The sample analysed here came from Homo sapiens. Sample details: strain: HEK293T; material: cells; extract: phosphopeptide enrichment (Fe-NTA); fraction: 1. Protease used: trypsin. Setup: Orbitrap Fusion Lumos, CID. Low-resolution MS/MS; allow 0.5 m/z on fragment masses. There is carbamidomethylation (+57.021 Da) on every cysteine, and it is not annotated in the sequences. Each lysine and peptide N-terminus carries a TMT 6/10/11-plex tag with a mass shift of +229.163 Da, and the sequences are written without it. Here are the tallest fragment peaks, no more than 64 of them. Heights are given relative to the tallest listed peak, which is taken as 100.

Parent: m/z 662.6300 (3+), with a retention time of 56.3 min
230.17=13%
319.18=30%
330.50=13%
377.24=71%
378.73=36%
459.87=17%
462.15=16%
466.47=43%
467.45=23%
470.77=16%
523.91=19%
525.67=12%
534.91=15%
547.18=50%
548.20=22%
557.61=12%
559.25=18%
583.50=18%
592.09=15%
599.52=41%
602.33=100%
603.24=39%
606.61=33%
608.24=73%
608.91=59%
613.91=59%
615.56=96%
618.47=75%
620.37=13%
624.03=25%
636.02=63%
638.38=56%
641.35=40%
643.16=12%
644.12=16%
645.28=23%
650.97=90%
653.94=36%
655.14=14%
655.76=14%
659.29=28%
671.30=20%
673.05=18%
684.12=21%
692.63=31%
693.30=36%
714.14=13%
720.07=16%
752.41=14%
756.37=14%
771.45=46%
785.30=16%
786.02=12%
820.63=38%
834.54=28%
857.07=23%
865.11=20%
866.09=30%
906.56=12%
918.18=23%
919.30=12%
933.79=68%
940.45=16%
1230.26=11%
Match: FPQGPPSQM(ox)GS(ph)PMGSR 0.99
Modifications: oxidation on M9 and phosphorylation on S11; Intensity explained: 44%; Source protein: Paraspeckle component 1 (PSPC1, Q8WXF1); Protein's organism: Homo sapiens; Measured neutral mass: 1984.868 Da; Order not fixed by the main ion series: P2-Q3, P5-S7, P12-M13, G14-S15
Assigned peaks:
319.18	y3
377.24	b1
459.87	y8++
523.91	y9++
534.91	b8++
547.18	y5
548.20	y5 M+1
599.52	b9-H2O++
602.33	b3
603.24	b3 M+1
608.24	b9++
615.56	y11++ or y12-H3PO4++
641.35	b4-H2O
659.29	b4
671.30	b11-H3PO4++
692.63	y13++
714.14	y6
720.07	b12-H3PO4++
756.37	b5 or y15-H3PO4++
771.45	y7
785.30	b13-H3PO4++
834.54	b13++
906.56	b15++
918.18	y8
919.30	y8 M+1
940.45	b7